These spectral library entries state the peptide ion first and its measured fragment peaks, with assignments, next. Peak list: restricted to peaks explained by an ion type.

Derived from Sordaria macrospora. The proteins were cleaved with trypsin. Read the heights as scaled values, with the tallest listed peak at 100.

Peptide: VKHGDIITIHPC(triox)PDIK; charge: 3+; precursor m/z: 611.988
129.102 | 55 "y1-18"
130.086 | 25 "y1-17"
147.113 | 46 "y1"
228.171 | 12 "b2"
242.186 | 6 "y2-18"
260.197 | 73 "y2"
326.170 | 9 "int(PDI)"
352.198 | 5 "int(TIH)"
375.223 | 5 "y3"
461.134 | 16 "int(PC(triox)PD)"
472.276 | 100 "y4"
557.818 | 10 "b10^2+"
606.350 | 5 "b11^2+"
720.320 | 11 "y6"
847.466 | 9 "b8-17"
864.491 | 4 "b8"
959.568 | 6 "b9-18"
977.583 | 17 "b9"
ID confidence: very likely

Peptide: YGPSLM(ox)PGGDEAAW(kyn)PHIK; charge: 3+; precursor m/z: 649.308
136.076 | 46 "imm. Y"
147.113 | 13 "y1"
155.081 | 9 "int(GP)"
193.097 | 6 "a2"
221.092 | 8 "b2"
235.119 | 25 "int(PH)"
251.150 | 6 "int(HI)"
260.197 | 10 "y2"
262.119 | 5 "int(AW(kyn))"
327.129 | 32 "int(PGGD)"
348.201 | 7 "int(PHI)"
387.166 | 6 "b4-18"
397.255 | 14 "y3"
445.210 | 25 "int(PSLM(ox))"
456.170 | 21 "int(PGGDE)"
494.307 | 100 "y4"
500.248 | 12 "b5-18"
518.261 | 9 "b5"
601.296 | 24 "b6-64"
637.296 | 8 "a6"
641.314 | 32 "y12^2+"
647.287 | 12 "b6-18"
665.294 | 18 "b6"
667.357 | 15 "y5-17"
682.833 | 5 "y13-64^2+"
684.383 | 16 "y5"
714.834 | 6 "y13^2+"
755.420 | 42 "y6"
826.453 | 42 "y7"
937.486 | 5 "y8-18"
955.498 | 15 "y8"
1070.525 | 12 "y9"
1120.459 | 10 "b11"
1127.543 | 15 "y10"
1184.568 | 12 "y11"
1281.615 | 41 "y12"
1718.847 | 14 "y17-64"
ID confidence: very likely

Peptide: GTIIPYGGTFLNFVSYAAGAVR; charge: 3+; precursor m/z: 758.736
159.075 | 1 "b2"
175.119 | 8 "y1"
200.103 | 1 "int(AAG)"
223.107 | 4 "int(SY-28)"
233.128 | 6 "int(PY-28)"
251.103 | 3 "int(SY)"
254.150 | 60 "b3-18"
257.160 | 2 "y2-17"
261.123 | 3 "int(PY)"
272.160 | 31 "b3"
274.187 | 3 "y2"
318.145 | 2 "int(PYG)"
345.226 | 3 "y3"
357.250 | 9 "a4"
375.164 | 2 "int(PYGG)"
385.246 | 10 "b4"
402.246 | 20 "y4"
473.283 | 27 "y5"
476.216 | 3 "int(PYGGT)"
544.320 | 29 "y6"
623.283 | 5 "int(PYGGTF)"
707.383 | 24 "y7"
776.404 | 3 "y8-18"
794.416 | 100 "y8"
893.484 | 30 "y9"
1040.553 | 13 "y10"
1154.599 | 19 "y11"
1234.647 | 6 "b12"
1267.679 | 8 "y12"
1414.740 | 3 "y13"
1629.833 | 3 "y16"
ID confidence: near certain